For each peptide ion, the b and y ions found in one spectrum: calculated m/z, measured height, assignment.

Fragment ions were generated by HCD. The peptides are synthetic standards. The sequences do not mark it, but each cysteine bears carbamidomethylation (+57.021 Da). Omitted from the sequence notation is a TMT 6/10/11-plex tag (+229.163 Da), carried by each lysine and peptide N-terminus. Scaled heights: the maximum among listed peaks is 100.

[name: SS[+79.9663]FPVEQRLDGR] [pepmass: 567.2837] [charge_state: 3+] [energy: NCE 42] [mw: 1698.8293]
232.140 : 100 y_2; 372.709 : 27 y_6^2; 535.291 : 14 y_9^2; 175.119 : 12 y_1; 317.202 : 9 b_1; 460.251 : 8 y_4; 347.167 : 7 y_3; 608.825 : 4 y_10^2; 484.201 : 3 b_2; 631.269 : 3 b_3
437.230 : 1 y_7^2
$$$$

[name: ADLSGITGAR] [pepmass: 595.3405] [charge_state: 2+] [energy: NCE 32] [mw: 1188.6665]
774.447 : 100 y_8; 416.234 : 99 b_2; 175.119 : 73 y_1; 673.372 : 54 b_5; 786.456 : 52 b_6; 889.474 : 36 y_9; 1015.562 : 33 b_9; 574.331 : 31 y_6; 887.504 : 29 b_7; 301.207 : 26 b_1
944.525 : 24 b_8; 661.363 : 22 y_7; 529.318 : 17 b_3; 616.350 : 17 b_4; 404.225 : 9 y_4; 303.178 : 6 y_3
$$$$

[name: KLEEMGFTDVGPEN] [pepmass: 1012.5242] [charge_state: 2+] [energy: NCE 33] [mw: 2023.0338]
755.405 : 100 b_9^2; 359.156 : 22 y_3; 416.178 : 20 y_4; 833.450 : 18 b_11^2; 804.939 : 16 b_10^2; 1509.802 : 14 b_9; 647.367 : 9 b_7^2; 697.891 : 7 b_8^2; 587.428 : 6 b_1; 829.555 : 6 b_3
958.597 : 6 b_4; 1089.638 : 5 b_5; 946.497 : 4 b_13^2; 1146.659 : 4 b_6; 1293.728 : 4 b_7; 1608.871 : 4 b_10; 1665.892 : 4 b_11; 262.103 : 2 y_2; 515.246 : 2 y_5; 700.512 : 2 b_2
1394.775 : 2 b_8; 881.976 : 1 b_12^2
$$$$

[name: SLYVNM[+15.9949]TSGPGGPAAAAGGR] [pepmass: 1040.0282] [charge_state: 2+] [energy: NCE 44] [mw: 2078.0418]
317.202 : 100 b_1; 430.286 : 92 b_2; 593.350 : 73 b_3; 1025.512 : 40 y_13; 692.418 : 26 b_4; 806.461 : 23 b_5; 175.119 : 20 y_1; 938.480 : 19 y_12; 881.459 : 14 y_11; 1126.560 : 12 y_14
360.199 : 10 y_4; 431.236 : 10 y_5; 670.363 : 10 y_8; 727.385 : 10 y_9; 502.273 : 9 y_6; 289.162 : 8 y_3; 232.140 : 4 y_2; 784.406 : 4 y_10
$$$$

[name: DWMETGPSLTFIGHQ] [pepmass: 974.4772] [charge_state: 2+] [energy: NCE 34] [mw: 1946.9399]
284.135 : 100 y_2; 341.157 : 94 y_3; 791.360 : 79 b_4; 345.197 : 77 b_1; 949.429 : 64 b_6; 892.407 : 56 b_5; 1133.513 : 39 b_8; 531.276 : 33 b_2; 662.317 : 33 b_3; 1246.598 : 33 b_9
1347.645 : 33 b_10; 1494.714 : 32 b_11; 147.076 : 30 y_1; 1664.819 : 29 b_13; 454.241 : 25 y_4; 1607.798 : 20 b_12; 1056.547 : 15 y_10
$$$$

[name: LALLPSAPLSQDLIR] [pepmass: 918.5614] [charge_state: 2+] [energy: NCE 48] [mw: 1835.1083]
414.291 : 100 b_2; 343.254 : 67 b_1; 527.375 : 44 b_3; 175.119 : 27 y_1; 401.287 : 27 y_3; 640.460 : 16 b_4; 1196.663 : 7 y_11; 288.203 : 5 y_2; 941.541 : 4 y_8; 516.314 : 3 y_4
824.544 : 3 b_6; 644.373 : 2 y_5; 731.405 : 2 y_6; 1012.579 : 2 y_9; 895.581 : 1 b_7; 1099.611 : 1 y_10
$$$$

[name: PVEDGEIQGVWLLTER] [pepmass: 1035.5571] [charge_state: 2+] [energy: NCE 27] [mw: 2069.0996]
670.361 : 100 b_4; 1400.753 : 31 y_12; 175.119 : 26 y_1; 555.334 : 25 b_3; 856.425 : 22 b_6; 426.291 : 20 b_2; 817.457 : 14 y_6; 973.547 : 14 y_8; 1253.657 : 14 b_10; 969.509 : 11 b_7
405.209 : 10 y_3; 1214.689 : 10 y_10; 1097.568 : 9 b_8; 518.293 : 8 y_4; 1101.605 : 8 y_9; 631.377 : 7 y_5; 1515.780 : 7 y_13; 727.382 : 3 b_5; 1154.589 : 3 b_9; 1644.823 : 3 y_14
304.162 : 2 y_2
$$$$

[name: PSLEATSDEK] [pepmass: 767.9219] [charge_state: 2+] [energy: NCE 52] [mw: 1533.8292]
414.255 : 100 b_2; 656.382 : 42 b_4; 376.276 : 37 y_1; 505.318 : 27 y_2; 527.339 : 27 b_3; 727.419 : 10 b_5; 327.223 : 6 b_1; 620.345 : 3 y_3; 707.377 : 3 y_4; 879.462 : 3 y_6
$$$$

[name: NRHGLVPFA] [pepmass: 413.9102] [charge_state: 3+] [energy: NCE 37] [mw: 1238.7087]
404.243 : 100 b_5^2; 453.777 : 65 b_6^2; 347.701 : 28 b_4^2; 502.304 : 7 b_7^2; 807.479 : 6 b_5; 500.314 : 3 b_2; 237.123 : 2 y_2; 319.190 : 2 b_3^2; 694.395 : 2 b_4; 906.547 : 2 b_6
334.176 : 1 y_3; 575.838 : 1 b_8^2
$$$$

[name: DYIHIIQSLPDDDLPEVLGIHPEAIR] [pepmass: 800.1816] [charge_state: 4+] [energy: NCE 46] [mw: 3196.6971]
379.705 : 100 b_4^2; 621.345 : 94 b_3; 508.260 : 45 b_2; 758.403 : 38 b_4; 585.336 : 31 y_5; 436.247 : 25 b_5^2; 345.197 : 15 b_1; 892.500 : 15 y_8; 175.119 : 12 y_1; 359.240 : 11 y_3
722.394 : 11 y_6; 1330.748 : 11 y_12; 1005.584 : 10 y_9; 492.789 : 8 b_6^2; 871.488 : 8 b_5; 1104.652 : 6 y_10; 556.819 : 5 b_7^2; 600.335 : 3 b_8^2; 835.478 : 3 y_7; 984.572 : 3 b_6
288.203 : 2 y_2; 298.171 : 2 y_8^3; 361.701 : 2 y_6^2; 488.283 : 2 y_4; 503.296 : 2 y_9^2; 1112.630 : 2 b_7; 1233.695 : 2 y_11
$$$$

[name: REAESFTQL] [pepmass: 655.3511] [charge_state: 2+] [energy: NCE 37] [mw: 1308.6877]
589.804 : 100 b_8^2; 525.775 : 96 b_7^2; 475.251 : 76 b_6^2; 401.716 : 65 b_5^2; 358.200 : 51 b_4^2; 949.494 : 33 b_6; 802.426 : 31 b_5; 1050.542 : 30 b_7; 260.160 : 25 y_2; 715.394 : 24 b_4
132.102 : 22 y_1; 386.271 : 18 b_1; 361.208 : 11 y_3; 515.314 : 11 b_2; 508.277 : 7 y_4; 586.351 : 7 b_3; 1178.600 : 4 b_8
$$$$

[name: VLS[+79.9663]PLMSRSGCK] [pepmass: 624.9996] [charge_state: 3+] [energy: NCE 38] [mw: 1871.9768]
632.839 : 100 y_9^2; 329.239 : 27 b_1; 680.360 : 19 y_4; 819.458 : 17 b_5; 593.328 : 14 y_3; 376.276 : 13 y_1; 527.770 : 13 y_7^2; 442.323 : 12 b_2; 462.250 : 11 y_6^2; 418.734 : 4 y_5^2
536.306 : 4 y_2; 1037.530 : 3 b_7; 584.312 : 2 y_8^2; 268.657 : 1 y_2^2; 597.319 : 1 b_8^2
$$$$

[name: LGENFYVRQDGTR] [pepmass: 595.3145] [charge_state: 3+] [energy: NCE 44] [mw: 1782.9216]
333.188 : 100 y_3; 175.119 : 56 y_1; 643.361 : 47 b_4; 529.318 : 32 b_3; 343.254 : 18 b_1; 400.276 : 18 b_2; 790.430 : 15 b_5; 576.274 : 11 y_5; 726.378 : 7 b_10^2; 628.313 : 5 y_10^2
953.493 : 5 b_6; 721.345 : 4 y_12^2; 276.167 : 3 y_2; 604.835 : 3 b_8^2; 416.225 : 2 y_7^2; 571.291 : 2 y_9^2; 805.412 : 2 b_12^2; 366.691 : 1 y_6^2; 497.757 : 1 y_8^2; 754.888 : 1 b_11^2
1052.561 : 1 b_7
$$$$

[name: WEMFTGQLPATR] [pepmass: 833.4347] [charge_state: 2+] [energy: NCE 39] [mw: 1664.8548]
545.292 : 100 b_2; 175.119 : 87 y_1; 444.257 : 77 y_4; 416.250 : 73 b_1; 676.333 : 56 b_3; 1109.529 : 56 b_7; 823.401 : 40 b_4; 1121.577 : 38 y_10; 1250.620 : 35 y_11; 843.468 : 27 y_8
990.537 : 27 y_9; 742.421 : 26 y_7; 981.470 : 21 b_6; 924.449 : 20 b_5; 557.341 : 19 y_5; 1222.613 : 19 b_8; 276.167 : 13 y_2; 347.204 : 6 y_3; 685.399 : 5 y_6; 1390.703 : 2 b_10
$$$$